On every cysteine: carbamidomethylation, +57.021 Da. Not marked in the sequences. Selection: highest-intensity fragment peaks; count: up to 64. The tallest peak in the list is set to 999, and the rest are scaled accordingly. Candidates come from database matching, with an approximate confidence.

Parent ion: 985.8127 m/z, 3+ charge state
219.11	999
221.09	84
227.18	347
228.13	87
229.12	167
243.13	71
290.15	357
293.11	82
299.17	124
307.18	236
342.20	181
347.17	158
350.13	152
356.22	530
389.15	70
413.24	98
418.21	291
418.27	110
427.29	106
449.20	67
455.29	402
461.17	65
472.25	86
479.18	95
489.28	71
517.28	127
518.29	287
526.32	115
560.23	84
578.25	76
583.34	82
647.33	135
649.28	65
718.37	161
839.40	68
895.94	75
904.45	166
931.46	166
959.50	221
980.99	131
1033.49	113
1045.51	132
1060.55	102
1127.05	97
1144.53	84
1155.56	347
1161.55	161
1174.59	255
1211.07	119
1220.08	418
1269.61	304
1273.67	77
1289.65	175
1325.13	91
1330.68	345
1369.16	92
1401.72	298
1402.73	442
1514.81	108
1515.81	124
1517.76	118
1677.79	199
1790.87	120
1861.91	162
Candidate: AFAQVEGYEVALCDIKQEWAEGGKEK
Match confidence: 0.99
PTMs: only the fixed ones; Elemental formula: C131H199N33O43S; Calculated monoisotopic mass: 2954.4120 Da; Precursor mass error: +1.4 ppm; Explained intensity: 63%; Cleavages seen: 20 of 25; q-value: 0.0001; Precursor neutral mass: 2954.416 Da; Order not shown by the fragments: A1-F2, G22-K26
Peaks accounted for: [(219.11, "b2"), (221.09, "GY internal"), (228.13, "QV internal"), (229.12, "VE internal"), (290.15, "b3"), (293.11, "YE internal"), (299.17, "AQV internal"), (347.17, "FAQ internal"), (350.13, "EGY internal"), (389.15, "LCD internal"), (413.24, "EVAL internal"), (418.21, "b4"), (449.20, "VEGY internal"), (479.18, "EGYE internal"), (489.28, "a5"), (517.28, "b5"), (518.29, "y5"), (647.33, "y6"), (718.37, "y7"), (839.40, "y14²⁺"), (895.94, "y15²⁺"), (904.45, "y8"), (931.46, "y16²⁺"), (980.99, "y17²⁺"), (1033.49, "y9"), (1045.51, "y18²⁺"), (1127.05, "y19²⁺"), (1144.53, "y10-NH3"), (1155.56, "y20²⁺"), (1161.55, "y10"), (1220.08, "y21²⁺"), (1269.61, "y22²⁺"), (1289.65, "y11"), (1325.13, "y23-NH3²⁺"), (1369.16, "y24²⁺"), (1402.73, "y12"), (1517.76, "y13"), (1677.79, "y14"), (1790.87, "y15"), (1861.91, "y16")]
Probably co-isolated: LIEVIAGVNTPDETVSAIK, 2+, precursor 985.05. Ions: b2 227.18, b3 356.22, y4 418.27, b4 455.29, y9 959.50, y10 1060.55, y11 1174.59, y12 1273.67, y13 1330.68, y14 1401.72, y15 1514.81

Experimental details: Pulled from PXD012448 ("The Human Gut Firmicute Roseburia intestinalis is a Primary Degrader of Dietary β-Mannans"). Sample: Roseburia intestinalis L1-82. The study asks how the gut Firmicute Roseburia intestinalis degrades dietary β-mannans. Cultures grown on YCFA with glucose or acetylated galactoglucomannan (AcGGM) as sole carbon source were compared by label-free proteomics of gel-fractionated proteins. The sample: strain: L1-82; genome: PRJNA30005; medium: YCFA with 0.5% glucose; time: mid-exponential phase. Digest: trypsin. Precursors were fragmented using HCD; instrument: Q Exactive.